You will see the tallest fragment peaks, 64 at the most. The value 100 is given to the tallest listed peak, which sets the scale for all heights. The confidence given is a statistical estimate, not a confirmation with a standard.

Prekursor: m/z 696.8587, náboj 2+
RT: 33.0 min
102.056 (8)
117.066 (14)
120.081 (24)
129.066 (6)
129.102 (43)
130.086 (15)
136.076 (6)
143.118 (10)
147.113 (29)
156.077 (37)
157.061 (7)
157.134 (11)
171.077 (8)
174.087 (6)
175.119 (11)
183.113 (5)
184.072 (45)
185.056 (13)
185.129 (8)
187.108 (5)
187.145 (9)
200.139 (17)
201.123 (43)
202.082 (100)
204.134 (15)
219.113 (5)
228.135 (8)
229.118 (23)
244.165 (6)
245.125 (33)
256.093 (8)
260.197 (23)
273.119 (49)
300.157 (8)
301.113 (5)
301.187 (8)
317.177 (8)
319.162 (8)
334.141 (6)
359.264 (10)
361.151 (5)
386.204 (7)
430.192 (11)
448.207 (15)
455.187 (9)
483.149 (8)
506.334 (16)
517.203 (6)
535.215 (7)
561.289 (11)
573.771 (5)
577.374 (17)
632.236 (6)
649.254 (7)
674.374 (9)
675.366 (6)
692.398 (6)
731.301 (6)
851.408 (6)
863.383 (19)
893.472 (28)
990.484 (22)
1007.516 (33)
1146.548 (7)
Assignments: y1 +K 147.113 | y2 +L 260.197 | y3 +V 359.264 | y4 +F 506.334 | y5 +A 577.374 | y6 +D 692.398 | y8 +SN 893.472 | y9 +N 1007.516 | b2 +[+57.0215]-SG 202.082 | b3 +A 273.119 | b4 +L 386.204 | y1-H2O 129.102 | y1-NH3 130.086 | y6-NH3 675.366 | y9-NH3 990.484 | b2-H2O 184.072 | a1 117.066 | a2 174.087 | a3 245.125 | internal GA 129.066 | internal AL-CO 157.134 | internal AL 185.129 | internal LN-CO 200.139 | internal AF 219.113 | internal LN 228.135 | internal NDA 301.113 | internal DAF 334.141 | imm(F) 120.081
Sequence: [+57.0215]-SGALNSNDAFVLK
Reliability: favoured
Also possible: nothing close
Measured neutral mass: 1391.703 Da

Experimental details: Organism(s): Mus musculus. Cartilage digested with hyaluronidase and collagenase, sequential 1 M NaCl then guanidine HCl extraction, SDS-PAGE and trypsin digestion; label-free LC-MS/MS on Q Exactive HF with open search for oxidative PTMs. Sample details: strain: C57BL/6; material: knee joint cartilage; health: osteoarthritis (anterior cruciate ligament transection). Digested with trypsin. Tandem mass spectra were obtained on Q Exactive HF.